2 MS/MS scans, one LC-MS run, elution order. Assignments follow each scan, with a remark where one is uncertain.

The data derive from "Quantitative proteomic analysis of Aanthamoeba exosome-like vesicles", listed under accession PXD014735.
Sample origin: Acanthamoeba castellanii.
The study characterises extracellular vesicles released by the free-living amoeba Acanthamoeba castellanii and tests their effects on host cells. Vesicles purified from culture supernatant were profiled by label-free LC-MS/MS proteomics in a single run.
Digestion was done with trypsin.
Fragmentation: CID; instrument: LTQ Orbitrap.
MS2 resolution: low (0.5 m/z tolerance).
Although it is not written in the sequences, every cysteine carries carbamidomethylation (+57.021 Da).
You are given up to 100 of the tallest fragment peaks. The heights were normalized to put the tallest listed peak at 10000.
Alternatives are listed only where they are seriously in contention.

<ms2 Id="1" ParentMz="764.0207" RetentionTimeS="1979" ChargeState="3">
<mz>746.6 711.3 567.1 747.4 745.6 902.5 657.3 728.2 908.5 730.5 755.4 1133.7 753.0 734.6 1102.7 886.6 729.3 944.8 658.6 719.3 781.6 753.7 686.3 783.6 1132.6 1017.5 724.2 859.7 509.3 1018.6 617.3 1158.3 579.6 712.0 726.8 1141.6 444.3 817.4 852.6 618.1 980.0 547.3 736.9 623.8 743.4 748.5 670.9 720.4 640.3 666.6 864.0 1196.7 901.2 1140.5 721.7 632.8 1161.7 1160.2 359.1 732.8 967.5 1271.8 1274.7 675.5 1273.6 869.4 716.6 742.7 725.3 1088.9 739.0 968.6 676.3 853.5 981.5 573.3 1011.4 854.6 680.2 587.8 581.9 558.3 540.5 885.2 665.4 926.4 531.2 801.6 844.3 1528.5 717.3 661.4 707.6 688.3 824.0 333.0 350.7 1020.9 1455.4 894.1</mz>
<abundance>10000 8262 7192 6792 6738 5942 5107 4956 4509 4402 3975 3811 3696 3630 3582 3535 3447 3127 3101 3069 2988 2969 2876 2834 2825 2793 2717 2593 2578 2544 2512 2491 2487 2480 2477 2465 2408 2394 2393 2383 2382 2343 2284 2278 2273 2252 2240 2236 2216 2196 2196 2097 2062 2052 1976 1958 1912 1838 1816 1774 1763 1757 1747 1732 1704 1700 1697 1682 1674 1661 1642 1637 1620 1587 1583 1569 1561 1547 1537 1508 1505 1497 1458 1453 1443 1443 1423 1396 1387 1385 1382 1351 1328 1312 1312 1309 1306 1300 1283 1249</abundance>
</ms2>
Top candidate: SGDQVVATESAIDPSASQADEGR
Estimated probability: 90%
Mass error: +2.0 ppm
Share of listed intensity explained: 16%
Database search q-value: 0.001
Residues the ladder does not order: S1-V5, V6-A7, T8-S10, A11-I12, P14-S17, A19-R23
Peak identities:
y11++	567.1
y18++	902.5
b7	657.3
y13++	658.6
y11	1132.6
y10	1017.5
y10++	509.3
y16++	817.4
y5	547.3
b7-NH3	640.3
y6	675.5
b13	1273.6
b9-H2O	869.4

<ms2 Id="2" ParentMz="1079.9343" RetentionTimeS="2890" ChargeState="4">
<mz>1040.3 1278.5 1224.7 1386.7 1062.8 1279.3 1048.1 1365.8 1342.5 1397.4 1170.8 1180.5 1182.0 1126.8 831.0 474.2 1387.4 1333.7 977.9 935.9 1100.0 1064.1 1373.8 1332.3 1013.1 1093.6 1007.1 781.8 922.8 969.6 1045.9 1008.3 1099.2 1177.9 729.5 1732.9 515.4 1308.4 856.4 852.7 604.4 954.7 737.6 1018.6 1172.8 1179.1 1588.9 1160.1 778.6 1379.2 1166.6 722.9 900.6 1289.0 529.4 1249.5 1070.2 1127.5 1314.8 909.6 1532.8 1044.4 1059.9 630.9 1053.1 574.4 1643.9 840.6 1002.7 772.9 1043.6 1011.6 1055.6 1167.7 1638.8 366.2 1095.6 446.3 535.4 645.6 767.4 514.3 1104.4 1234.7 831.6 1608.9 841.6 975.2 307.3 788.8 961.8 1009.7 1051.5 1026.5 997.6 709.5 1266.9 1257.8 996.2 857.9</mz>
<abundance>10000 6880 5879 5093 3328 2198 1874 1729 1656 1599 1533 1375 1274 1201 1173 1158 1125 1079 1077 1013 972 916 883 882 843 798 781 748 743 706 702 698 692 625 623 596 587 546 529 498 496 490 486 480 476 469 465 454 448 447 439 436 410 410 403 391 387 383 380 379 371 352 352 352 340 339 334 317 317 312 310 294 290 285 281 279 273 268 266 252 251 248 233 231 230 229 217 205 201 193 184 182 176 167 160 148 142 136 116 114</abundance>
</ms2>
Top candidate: unknown